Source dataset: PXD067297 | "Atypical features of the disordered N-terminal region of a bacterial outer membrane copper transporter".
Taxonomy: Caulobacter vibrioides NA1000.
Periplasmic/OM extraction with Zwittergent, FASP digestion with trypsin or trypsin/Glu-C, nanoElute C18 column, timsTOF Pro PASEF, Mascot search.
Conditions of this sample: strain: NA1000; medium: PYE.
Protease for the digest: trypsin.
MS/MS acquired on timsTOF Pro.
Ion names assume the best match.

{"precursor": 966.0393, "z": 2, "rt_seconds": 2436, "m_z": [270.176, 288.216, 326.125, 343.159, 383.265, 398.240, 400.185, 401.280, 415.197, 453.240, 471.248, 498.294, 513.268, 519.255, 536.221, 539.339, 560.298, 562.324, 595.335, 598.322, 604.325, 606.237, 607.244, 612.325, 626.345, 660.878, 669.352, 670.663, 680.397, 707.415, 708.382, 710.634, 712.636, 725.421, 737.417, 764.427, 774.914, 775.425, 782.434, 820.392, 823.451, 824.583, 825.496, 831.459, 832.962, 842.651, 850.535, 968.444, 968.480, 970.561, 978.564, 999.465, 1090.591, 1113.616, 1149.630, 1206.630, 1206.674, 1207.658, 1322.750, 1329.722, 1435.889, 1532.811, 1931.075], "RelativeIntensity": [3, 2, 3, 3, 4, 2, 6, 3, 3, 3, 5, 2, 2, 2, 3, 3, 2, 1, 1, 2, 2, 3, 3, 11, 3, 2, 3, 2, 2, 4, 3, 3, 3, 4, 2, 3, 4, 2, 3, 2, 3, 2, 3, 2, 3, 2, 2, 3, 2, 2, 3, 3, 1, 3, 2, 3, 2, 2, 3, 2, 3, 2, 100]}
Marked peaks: 270.176 b3; 383.265 b4; 401.280 y3; 612.325 b6; 707.415 b7-H2O; 708.382 b7-NH3; 725.421 b7; 764.427 b8-H2O; 774.914 y14^2+; 782.434 b8; 831.459 y15^2+; 978.564 b10; 1090.591 b11-NH3; 1149.630 y10; 1206.674 y11; 1931.075 p
Best candidate: VVAINDLGPVETNAHLLR [85%] or other [15%]
Mods: none
Precursor mass error: +0.2 ppm
Explained intensity: 56%
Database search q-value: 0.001
Protein match: Glyceraldehyde 3-phosphate dehydrogenase (CCNA_03358, A0A0H3CEP3)
Protein's organism: Caulobacter vibrioides
Observed mass: 1930.064 Da
Termini: one end was not made by the enzyme
Order not fixed by the main ion series: V1-A3, N5-D6, P9-V10, E11-H15, L16-R18